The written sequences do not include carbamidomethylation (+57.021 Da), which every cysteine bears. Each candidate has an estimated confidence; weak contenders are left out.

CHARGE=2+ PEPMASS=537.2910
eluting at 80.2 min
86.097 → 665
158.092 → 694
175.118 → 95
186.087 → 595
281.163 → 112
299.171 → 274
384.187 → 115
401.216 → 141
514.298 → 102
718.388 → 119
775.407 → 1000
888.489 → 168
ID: NALGGFLPER (0.99)
Mods: none; Chemical formula: C48H76N14O14; Monoisotopic mass: 1072.5665 Da; Precursor mass error: +0.8 ppm; Matched intensity: 100%; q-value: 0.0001; Stretches of unproven order: N1-A2, G5-F6, P8-E9
Peak identities:
y1	175.118
y3	401.216
y4	514.298
y6	718.388
y7	775.407
y8	888.489
b2	186.087
b3	299.171
y3-NH3	384.187
b3-H2O	281.163
a2	158.092
L/I immonium	86.097

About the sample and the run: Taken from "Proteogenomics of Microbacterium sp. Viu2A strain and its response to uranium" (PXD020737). The sample analysed here came from Microbacterium sp. Recorded for this sample: strain: Viu2A. The digesting enzyme was trypsin. The spectra were recorded on Q Exactive HF.